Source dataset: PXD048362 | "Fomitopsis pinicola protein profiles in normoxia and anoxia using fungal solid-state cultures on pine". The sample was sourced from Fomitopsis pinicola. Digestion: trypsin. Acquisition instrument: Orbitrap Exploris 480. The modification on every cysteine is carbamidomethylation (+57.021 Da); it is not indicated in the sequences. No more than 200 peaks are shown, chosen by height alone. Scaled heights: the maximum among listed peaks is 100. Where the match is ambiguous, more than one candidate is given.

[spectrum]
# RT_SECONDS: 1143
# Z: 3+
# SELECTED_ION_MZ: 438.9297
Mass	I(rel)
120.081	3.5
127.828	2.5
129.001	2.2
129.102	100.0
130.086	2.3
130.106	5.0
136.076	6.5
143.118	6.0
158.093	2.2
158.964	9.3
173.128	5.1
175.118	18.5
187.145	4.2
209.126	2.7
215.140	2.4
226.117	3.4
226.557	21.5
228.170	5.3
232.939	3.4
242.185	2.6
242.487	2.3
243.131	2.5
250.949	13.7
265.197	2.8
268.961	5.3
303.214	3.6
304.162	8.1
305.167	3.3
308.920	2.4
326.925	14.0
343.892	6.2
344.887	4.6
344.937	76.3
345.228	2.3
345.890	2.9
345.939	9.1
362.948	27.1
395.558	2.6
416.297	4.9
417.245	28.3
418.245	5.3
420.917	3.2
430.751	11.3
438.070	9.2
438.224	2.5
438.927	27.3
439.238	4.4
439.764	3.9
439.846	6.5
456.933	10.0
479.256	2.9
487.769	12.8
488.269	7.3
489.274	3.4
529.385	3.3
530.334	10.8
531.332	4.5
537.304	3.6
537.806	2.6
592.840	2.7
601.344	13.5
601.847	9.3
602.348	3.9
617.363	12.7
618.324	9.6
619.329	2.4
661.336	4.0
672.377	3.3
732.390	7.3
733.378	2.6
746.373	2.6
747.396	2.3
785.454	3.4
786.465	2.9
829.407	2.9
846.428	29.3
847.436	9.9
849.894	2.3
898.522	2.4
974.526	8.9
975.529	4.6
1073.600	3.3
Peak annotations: 175.118 -> y1; 304.162 -> y2; 417.245 -> y3; 209.126 -> y3(2+); 530.334 -> y4; 617.363 -> y5; 732.390 -> y6; 846.428 -> y7; 974.526 -> y8; 487.769 -> y8(2+); 1073.600 -> y9; 537.304 -> y9(2+); 601.344 -> y10(2+); 242.185 -> b2; 785.454 -> b7; 898.522 -> b8; 158.093 -> y1-NH3; 829.407 -> y7-NH3; 479.256 -> y8-NH3(2+); 592.840 -> y10-NH3(2+); 438.927 -> precursor(3+); 305.167 -> y2 13C; 418.245 -> y3 13C; 488.269 -> y8(2+) 13C; 531.332 -> y4 13C; 537.806 -> y9(2+) 13C; 601.847 -> y10(2+) 13C; 602.348 -> y10(2+) 13C2; 786.465 -> b7 13C; 847.436 -> y7 13C; 975.529 -> y8 13C
Best match: IKVKNDSLIER [0.99]
Modifications: none
Calculated mass: 1313.7667 Da
Mass error: +0.4 ppm
Intensity explained: 36%
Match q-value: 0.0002
Precursor neutral mass: 1313.767 Da
Order not fixed by the main ion series: none